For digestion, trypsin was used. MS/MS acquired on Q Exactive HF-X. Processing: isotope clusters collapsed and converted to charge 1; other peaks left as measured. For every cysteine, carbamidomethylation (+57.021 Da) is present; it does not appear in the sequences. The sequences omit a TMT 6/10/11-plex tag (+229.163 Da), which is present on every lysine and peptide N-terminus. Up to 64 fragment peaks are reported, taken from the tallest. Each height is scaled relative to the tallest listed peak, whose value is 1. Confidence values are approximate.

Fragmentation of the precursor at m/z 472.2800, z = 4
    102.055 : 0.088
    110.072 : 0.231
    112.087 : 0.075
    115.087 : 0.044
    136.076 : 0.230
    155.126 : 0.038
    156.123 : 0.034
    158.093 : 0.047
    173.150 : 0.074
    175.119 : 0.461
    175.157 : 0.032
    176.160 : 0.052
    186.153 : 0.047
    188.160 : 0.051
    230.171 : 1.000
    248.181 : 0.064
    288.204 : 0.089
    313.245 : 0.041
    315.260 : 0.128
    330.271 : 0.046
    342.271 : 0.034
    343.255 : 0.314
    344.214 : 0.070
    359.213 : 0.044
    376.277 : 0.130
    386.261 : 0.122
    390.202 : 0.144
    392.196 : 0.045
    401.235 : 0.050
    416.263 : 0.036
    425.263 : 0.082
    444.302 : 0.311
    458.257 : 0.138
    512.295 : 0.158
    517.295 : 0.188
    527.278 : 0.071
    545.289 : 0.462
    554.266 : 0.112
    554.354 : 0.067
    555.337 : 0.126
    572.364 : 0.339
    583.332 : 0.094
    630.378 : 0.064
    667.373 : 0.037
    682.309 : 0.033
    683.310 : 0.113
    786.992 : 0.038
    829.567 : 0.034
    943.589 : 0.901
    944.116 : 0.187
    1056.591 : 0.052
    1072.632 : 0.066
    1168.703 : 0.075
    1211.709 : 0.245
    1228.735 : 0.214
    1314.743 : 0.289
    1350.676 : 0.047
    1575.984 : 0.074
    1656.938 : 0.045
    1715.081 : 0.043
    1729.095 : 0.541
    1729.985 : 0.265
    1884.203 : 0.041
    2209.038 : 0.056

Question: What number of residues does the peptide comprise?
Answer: A total of 13 residues.

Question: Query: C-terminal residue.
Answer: Arginine (R)

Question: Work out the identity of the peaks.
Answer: 175.119 is y1 +R | 444.302 is y3 +LR | 572.364 is y4 +Q | 1228.735 is y8 | 344.214 is b1 +N | 401.235 is b2 +G | 458.257 is b3 +G | 545.289 is b4 +S | 1314.743 is b9 | 158.093 is y1-NH3 | 554.354 is y4-H2O | 555.337 is y4-NH3 | 1211.709 is y8-NH3 | 527.278 is b4-H2O | 517.295 is a4 | 112.087 is immonium R-NH3 | 230.171 is whole tag

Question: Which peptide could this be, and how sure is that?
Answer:
1) NGGSIPKSDQLRR	99%

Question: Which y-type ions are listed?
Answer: y1, y3, y4 and y8.